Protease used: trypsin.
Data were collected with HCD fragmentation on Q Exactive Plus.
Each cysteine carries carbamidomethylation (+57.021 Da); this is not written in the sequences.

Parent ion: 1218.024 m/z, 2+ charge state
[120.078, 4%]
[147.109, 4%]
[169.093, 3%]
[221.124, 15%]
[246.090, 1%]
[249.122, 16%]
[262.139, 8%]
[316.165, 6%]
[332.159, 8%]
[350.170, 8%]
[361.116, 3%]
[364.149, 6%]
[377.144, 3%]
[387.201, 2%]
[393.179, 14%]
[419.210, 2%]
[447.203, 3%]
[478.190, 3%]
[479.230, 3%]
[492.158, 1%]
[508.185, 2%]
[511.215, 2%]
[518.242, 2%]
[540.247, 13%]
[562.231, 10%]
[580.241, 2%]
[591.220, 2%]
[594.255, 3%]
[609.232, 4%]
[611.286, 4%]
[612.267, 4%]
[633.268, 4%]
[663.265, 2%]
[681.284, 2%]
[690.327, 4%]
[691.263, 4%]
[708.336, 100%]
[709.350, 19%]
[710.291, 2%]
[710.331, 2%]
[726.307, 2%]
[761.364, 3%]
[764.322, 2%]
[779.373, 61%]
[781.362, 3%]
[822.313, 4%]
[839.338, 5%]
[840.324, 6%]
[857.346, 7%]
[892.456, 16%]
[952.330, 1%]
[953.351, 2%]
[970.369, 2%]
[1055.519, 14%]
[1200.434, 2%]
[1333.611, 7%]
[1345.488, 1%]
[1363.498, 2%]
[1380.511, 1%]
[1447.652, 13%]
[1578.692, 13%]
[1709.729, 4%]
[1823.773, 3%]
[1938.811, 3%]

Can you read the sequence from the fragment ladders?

The precursor, m/z 1218.024 with charge state 2+, has neutral mass 2434.033 Da.

With water plus a proton (19.018) as the starting point, the y ladder from the C-terminus reads:
y2 262.139: +243.121 = a gap (could be D + K, or R + S, in either order)
y3 393.179: +131.040 = M
y4 540.247: +147.068 = F
y5 611.286: +71.039 = A
y6 708.336: +97.050 = P
y7 779.373: +71.037 = A
y8 892.456: +113.083 = L/I
y9 1055.519: +163.063 = Y
y11 1333.611: +278.092 = a gap (could be D + Y, or F + M, or M + M(+15.99), in either order)
y12 1447.652: +114.041 = N
y13 1578.692: +131.040 = M
y14 1709.729: +131.037 = M
y15 1823.773: +114.044 = N
y16 1938.811: +115.038 = D
Remaining mass between the last y ion and MH+: 496.23 = a gap (residues unknown)

b ladder, starting at 1.007 for a proton, read from the N-terminus:
b2 249.122: +248.115 = a gap (could be F + T, in either order)
b3 350.170: +101.048 = T
b5 612.267: +262.097 = a gap (could be D + F, or M + M, in either order)
b6 726.307: +114.040 = N
b7 857.346: +131.039 = M
b 1380.511: +523.165 = a gap (residues unknown)

Given the precursor mass, the b ion at 350.170 and the y ion at 1938.811 break bonds that are 147.07 apart: F

These singly charged ions give only part of the sequence: [248.115 Da]TFDNMMN[278.092 Da]YLAPAFM[243.121 Da]. L = Leu or Ile.

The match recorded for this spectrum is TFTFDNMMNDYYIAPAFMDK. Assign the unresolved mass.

Gap 248.115 -> TF (248.116)
Gap 278.092 -> DY (278.090)
Gap 243.121 -> DK (243.122)
Peptide mass: 2434.032 Da (calculated).

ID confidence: 99%
Labelled peaks: 246.090 internal NM, 249.122 b2, 262.139 y2, 316.165 internal PAF, 332.159 b3-H2O, 350.170 b3, 361.116 internal DNM, 364.149 internal TFD, 377.144 internal FDN, 387.201 internal APAF, 393.179 y3, 447.203 internal PAFM, 478.190 internal TFDN, 479.230 b4-H2O, 492.158 internal DNMM, 508.185 internal FDNM, 511.215 internal FTFD, 540.247 y4, 562.231 internal PAFMD, 594.255 b5-H2O, 611.286 y5, 612.267 b5, 690.327 y6-H2O, 708.336 y6, 726.307 b6, 761.364 y7-H2O, 779.373 y7, 839.338 b7-H2O, 840.324 b7-NH3, 857.346 b7, 892.456 y8, 970.369 b8-H2O, 1055.519 y9, 1200.434 b10-NH3, 1333.611 y11, 1363.498 b11-NH3, 1380.511 b11, 1447.652 y12, 1578.692 y13, 1709.729 y14, 1823.773 y15, 1938.811 y16